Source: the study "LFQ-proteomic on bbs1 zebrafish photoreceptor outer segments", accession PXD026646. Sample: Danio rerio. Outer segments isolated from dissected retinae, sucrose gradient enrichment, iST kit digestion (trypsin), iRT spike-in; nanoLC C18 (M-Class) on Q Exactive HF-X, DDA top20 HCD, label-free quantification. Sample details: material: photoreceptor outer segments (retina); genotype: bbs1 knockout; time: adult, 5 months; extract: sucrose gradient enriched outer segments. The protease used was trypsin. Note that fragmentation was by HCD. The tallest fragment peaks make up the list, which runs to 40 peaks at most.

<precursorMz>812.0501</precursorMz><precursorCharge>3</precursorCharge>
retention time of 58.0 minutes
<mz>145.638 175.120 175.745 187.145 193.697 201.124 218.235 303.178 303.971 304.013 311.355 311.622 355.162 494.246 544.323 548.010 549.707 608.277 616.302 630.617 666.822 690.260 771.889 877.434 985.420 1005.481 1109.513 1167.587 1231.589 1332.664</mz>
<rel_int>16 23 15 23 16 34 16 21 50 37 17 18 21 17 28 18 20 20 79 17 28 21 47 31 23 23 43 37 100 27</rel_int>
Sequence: VTADGEAANSSVTPEQWM[Oxidation]LQQR (confidence 90%)
Modifications: oxidation on M18
Calculated monoisotopic mass: 2433.1231 Da
Matched intensity: 51%
Bond coverage: 8 of 21
Protein: P-type phospholipid transporter (abca4b, F1R045)
Assigned peaks:
ion	m/z
y1+	175.120
b2+	201.124
y2+	303.178
int PEQ	355.162
y4+	544.323
y9++	616.302
y10++	666.822
y6+	877.434
b11-H2O+	985.420
y7+	1005.481
y9-CH4SO+	1167.587
y9+	1231.589